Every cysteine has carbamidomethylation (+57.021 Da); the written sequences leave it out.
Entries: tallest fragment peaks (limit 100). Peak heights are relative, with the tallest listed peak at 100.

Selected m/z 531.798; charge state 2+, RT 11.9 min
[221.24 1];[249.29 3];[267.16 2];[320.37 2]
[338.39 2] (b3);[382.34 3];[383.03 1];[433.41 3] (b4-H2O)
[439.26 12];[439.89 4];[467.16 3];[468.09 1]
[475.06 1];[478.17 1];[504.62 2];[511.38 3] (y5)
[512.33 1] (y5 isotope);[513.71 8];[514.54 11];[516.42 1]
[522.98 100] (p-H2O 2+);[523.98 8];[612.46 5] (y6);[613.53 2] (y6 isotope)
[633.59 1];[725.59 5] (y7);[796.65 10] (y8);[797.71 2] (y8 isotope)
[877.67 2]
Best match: EHALTSGTIK[Label:13C(6)]
Confidence: almost certain
Mods: a heavy SILAC label on K10 | Monoisotopic mass: 1061.5813 Da | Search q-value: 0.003 | Protein match: Elongin-C (ELOC, Q15369) | Position in protein: 34-43 | Organism: Homo sapiens | Observed mass: 1061.581 Da

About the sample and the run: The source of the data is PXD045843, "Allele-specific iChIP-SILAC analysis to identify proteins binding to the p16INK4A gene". organism=Homo sapiens. Experimental condition: strain: HCT116; material: cells; treatment: anti-FLAG immunoprecipitation (iChIP of p16INK4A locus). enzyme=trypsin. Mass spectrometer LTQ Orbitrap Velos, fragmentation CID. MS2 resolution: low (0.5 m/z tolerance).